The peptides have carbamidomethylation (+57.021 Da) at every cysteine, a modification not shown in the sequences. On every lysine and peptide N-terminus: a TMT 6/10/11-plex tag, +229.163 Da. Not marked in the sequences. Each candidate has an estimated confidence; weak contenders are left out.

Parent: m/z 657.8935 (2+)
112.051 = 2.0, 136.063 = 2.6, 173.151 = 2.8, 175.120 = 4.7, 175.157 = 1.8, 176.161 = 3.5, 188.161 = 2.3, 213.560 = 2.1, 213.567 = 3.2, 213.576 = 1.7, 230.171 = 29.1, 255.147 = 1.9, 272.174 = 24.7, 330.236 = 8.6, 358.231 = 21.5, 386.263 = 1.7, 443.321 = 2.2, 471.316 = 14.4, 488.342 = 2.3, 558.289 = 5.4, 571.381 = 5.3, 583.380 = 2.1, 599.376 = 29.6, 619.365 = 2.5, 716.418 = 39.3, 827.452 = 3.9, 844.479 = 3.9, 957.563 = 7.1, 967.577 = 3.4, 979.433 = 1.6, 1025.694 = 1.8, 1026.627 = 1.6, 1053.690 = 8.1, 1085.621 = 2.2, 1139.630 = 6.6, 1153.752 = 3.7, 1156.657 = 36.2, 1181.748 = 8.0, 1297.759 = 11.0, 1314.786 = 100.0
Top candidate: QLQPKQD
Chance of being right: 0.99
Chemical formula: C52[13C]8H101N13[15N]2O17
Monoisotopic mass: 1313.7709 Da
Share of listed intensity explained: 70%
Protein: Vitamin K epoxide reductase complex subunit 1-like protein 1 (VKORC1L1, Q8N0U8)
Taxon: Homo sapiens
Neutral mass: 1313.772 Da
Fragment annotation: 230.171 is cleaved tag, 330.236 is a1, 358.231 is b1, 443.321 is a2, 471.316 is b2, 571.381 is a3, 583.380 is int QPK, 599.376 is b3, 619.365 is y3, 716.418 is y4, 827.452 is y5-NH3, 844.479 is y5, 957.563 is y6, 1025.694 is a5, 1053.690 is b5, 1153.752 is a6, 1181.748 is b6, 1314.786 is precursor

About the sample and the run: Organism of origin: Homo sapiens. Recorded for this sample: material: esophageal biopsy; multiplexed: Barrett's esophagus, paired adjacent normal and non-Barrett's control biopsies. Digestion of the proteins employed trypsin. Acquisition instrument: Q Exactive HF-X. The peak lists were processed by MaxQuant, which moves fragments of known charge to their 1+ m/z.